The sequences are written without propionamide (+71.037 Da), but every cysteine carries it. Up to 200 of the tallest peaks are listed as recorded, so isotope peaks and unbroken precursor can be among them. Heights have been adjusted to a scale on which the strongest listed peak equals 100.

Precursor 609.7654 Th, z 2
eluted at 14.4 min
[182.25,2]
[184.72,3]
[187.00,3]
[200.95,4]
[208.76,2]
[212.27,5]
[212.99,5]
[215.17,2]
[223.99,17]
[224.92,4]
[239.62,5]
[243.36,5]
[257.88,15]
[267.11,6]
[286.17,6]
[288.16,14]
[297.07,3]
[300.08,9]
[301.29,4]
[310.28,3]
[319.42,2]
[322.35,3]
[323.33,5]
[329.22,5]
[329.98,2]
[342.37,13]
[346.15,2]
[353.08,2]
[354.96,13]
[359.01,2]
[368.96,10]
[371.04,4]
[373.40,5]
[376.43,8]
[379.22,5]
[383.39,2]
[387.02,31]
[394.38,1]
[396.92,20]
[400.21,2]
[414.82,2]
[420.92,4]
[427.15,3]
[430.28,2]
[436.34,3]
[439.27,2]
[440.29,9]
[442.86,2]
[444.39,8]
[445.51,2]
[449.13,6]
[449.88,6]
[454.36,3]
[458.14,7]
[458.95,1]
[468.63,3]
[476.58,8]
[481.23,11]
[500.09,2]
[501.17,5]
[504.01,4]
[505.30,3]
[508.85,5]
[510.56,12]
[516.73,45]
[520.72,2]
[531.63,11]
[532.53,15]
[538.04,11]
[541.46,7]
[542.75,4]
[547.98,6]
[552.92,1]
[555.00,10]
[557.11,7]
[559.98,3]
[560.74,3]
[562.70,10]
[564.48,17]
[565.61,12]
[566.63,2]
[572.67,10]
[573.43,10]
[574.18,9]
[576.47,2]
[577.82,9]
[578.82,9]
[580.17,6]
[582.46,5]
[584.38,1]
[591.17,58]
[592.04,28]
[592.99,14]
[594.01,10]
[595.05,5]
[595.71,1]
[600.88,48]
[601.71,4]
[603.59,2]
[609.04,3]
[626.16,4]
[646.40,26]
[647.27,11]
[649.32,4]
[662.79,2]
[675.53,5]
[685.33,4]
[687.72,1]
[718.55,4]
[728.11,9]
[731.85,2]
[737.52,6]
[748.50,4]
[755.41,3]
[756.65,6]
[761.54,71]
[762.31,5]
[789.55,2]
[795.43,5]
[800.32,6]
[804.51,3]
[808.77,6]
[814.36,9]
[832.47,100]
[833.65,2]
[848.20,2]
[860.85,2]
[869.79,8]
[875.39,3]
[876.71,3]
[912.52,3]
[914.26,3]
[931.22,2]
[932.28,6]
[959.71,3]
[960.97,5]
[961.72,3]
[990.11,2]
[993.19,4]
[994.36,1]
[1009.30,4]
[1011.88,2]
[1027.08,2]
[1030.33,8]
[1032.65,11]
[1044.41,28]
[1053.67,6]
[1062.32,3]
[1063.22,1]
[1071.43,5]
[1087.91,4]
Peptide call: DAAEADDNELR
Match probability: 0.99
Close rivals: n/a
Monoisotopic mass: 1217.5160 Da
Error: +0.2 ppm
Bond coverage: 7 of 10
Protein match: DAK2 domain-containing protein (CPZ25_006650, A0A4P9C6I4)
Species: Eubacterium maltosivorans
Measured neutral mass: 1217.516 Da
Fragment assignments: 288.16 (y2+); 387.02 (b4+); 440.29 (b5-H2O+); 481.23 (y8++); 516.73 (y9++); 573.43 (b6+); 600.88 (prec-H2O++); 646.40 (y5+); 647.27 (y5+ M+1); 761.54 (y6+); 814.36 (y7-H2O+); 832.47 (y7+); 833.65 (y7+ M+1); 1032.65 (y9+); 1044.41 (b10+)

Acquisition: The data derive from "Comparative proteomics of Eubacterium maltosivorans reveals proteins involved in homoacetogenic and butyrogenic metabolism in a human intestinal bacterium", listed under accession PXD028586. Sample organism: Eubacterium maltosivorans. Cells harvested at late exponential phase; in-stage-tip preparation with DTT reduction, acrylamide alkylation, on-tip trypsin digestion on C18 membranes; nanoLC-MS/MS on an LTQ-Orbitrap XL. Conditions of this sample: material: cells; time: late exponential phase. The proteins had been digested by trypsin. Fragmentation was done with CID. Fragment masses are of low resolution, good to about 0.5 m/z.